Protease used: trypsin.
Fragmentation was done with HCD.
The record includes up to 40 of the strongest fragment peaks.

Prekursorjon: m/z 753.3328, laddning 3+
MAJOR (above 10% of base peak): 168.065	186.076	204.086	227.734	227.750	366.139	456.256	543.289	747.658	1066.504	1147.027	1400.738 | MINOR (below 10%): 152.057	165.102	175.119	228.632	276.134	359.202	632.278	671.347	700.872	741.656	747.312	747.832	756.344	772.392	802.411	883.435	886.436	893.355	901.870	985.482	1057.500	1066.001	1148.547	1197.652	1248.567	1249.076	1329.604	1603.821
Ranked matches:
1) FQGNANDPDQNGNNTQSPPSR, 0.99
Mods: none; Precursor error: +1.0 ppm; Intensity explained: 24%; Backbone bonds with an ion: 11 of 20; Observed mass: 2256.977 Da
Ions assigned: y1 175.119, y4++ 228.632, b2 276.134, y3 359.202, y4 456.256, y5 543.289, b6 632.278, y6 671.347, b7 747.312, precursor-NH3+++ 747.658, y14-NH3++ 747.832, y14++ 756.344, y7 772.392, y8 886.436, y10 1057.500